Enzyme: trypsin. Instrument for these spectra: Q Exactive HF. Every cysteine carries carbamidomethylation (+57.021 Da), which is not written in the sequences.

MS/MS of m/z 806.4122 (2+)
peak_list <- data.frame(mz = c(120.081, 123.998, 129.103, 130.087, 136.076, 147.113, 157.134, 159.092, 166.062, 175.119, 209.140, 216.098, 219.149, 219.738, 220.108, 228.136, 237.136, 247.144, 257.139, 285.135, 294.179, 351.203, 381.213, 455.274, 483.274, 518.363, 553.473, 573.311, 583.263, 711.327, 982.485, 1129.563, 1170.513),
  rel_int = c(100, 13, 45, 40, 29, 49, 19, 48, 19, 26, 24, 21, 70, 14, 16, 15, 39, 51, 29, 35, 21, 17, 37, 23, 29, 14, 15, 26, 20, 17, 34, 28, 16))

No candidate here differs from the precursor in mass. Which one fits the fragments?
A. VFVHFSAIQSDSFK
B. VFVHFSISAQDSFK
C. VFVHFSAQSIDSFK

It is A, VFVHFSAIQSDSFK. For the b and y ions, the match counts are 9 for A, 7 for B and 7 for C.

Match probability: 0.99
Identified fragments:
120.081,imm F
219.149,a2
247.144,b2
147.113,y1
129.103,y1-18
130.087,y1-17
237.136,internal VH
381.213,y3
285.135,internal HF
982.485,y9
257.139,internal HF-28
483.274,b4
1129.563,y10
209.140,internal VH-28
455.274,a4
216.098,internal QS
294.179,y2
583.263,y5
711.327,y6